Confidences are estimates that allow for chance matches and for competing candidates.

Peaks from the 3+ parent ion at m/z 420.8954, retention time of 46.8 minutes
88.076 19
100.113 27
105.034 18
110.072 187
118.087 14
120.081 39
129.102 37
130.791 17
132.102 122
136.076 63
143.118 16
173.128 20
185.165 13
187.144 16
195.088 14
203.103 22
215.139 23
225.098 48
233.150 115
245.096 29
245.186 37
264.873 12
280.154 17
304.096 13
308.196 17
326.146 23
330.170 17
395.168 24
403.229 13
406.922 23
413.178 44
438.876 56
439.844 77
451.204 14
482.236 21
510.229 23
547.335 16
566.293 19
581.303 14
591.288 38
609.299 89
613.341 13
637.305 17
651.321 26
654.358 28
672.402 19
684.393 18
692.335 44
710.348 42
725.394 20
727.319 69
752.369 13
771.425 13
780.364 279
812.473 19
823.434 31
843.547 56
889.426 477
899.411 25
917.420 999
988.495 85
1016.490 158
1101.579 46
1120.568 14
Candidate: HRVEEEHVIL (almost certain, 99%)
Modified residues: none; Chemical formula: C55H89N17O17; Cleavages seen: 5 of 9; From protein: Iron-responsive element-binding protein 2 (IREB2, P48200); Residues: 672-681; Observed mass: 1259.664 Da; Order taken from the database: H1-E5
Annotation:
110.07	immonium H
132.10	y1+
245.19	y2+
651.32	b5+
752.37	a6+
780.36	b6+
889.43	a7+
899.41	b7-H2O+
917.42	b7+
988.50	a8+
1016.49	b8+

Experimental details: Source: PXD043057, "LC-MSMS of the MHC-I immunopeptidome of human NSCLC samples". The biological source of the sample is Homo sapiens. Data were acquired on peptides that had not been treated with a protease. Instrument | orbitrap.